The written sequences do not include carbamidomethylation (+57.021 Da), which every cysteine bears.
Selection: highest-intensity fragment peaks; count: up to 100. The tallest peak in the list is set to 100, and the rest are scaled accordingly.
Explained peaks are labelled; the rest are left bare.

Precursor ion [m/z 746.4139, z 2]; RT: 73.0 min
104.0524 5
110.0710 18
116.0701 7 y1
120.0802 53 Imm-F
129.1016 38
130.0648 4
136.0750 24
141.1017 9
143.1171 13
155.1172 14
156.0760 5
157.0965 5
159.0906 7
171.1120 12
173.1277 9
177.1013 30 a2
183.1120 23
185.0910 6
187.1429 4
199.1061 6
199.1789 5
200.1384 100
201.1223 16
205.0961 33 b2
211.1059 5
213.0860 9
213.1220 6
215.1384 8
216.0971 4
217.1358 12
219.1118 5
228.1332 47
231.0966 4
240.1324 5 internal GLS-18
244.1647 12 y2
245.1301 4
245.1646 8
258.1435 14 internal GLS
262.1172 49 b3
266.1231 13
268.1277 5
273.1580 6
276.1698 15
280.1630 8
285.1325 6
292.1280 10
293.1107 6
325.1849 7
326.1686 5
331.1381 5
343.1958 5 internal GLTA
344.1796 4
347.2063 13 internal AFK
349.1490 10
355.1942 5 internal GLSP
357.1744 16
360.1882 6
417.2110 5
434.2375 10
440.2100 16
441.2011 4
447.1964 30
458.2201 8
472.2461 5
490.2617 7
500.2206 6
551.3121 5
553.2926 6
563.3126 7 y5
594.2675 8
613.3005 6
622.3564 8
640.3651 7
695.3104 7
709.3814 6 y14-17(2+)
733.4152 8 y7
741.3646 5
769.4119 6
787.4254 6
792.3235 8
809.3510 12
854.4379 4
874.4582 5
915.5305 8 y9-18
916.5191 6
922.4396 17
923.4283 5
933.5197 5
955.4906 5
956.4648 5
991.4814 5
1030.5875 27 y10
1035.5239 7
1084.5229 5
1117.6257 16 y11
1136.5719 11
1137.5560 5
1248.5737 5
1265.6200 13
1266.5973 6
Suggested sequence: GFGLSPTVGLTAFKP
Certainty: 0.99
Precursor error: -0.0 ppm
Cleavages seen: 8 of 14
Neutral mass: 1490.813 Da

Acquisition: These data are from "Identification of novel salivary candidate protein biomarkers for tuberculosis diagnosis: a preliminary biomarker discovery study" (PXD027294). Taxon: Homo sapiens. Salivary proteins methanol/chloroform precipitated, FASP trypsin digestion, C18 desalting; nanoLC C18 (60 min 6-40% acetonitrile gradient) on Q Exactive Orbitrap, top-10 data-dependent acquisition, positive mode. Recorded for this sample: material: saliva. Digestion enzyme: trypsin. How were the spectra acquired? On Q Exactive, using HCD.